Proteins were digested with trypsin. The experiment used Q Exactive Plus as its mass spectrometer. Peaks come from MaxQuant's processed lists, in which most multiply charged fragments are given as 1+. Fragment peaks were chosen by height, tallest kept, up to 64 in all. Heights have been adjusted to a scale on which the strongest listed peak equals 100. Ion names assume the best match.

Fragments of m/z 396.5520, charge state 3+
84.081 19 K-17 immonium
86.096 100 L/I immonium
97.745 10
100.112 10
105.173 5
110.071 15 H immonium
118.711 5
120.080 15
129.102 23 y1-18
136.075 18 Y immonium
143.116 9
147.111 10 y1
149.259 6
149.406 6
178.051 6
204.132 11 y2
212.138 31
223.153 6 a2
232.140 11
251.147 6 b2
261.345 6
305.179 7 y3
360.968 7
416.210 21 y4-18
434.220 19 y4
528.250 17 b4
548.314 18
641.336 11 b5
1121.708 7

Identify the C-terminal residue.
K, lysine.

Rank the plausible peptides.
HIYNLIETGK [99%]

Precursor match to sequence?
The calculated value is m/z 396.5522, and the resulting error is -0.4 ppm.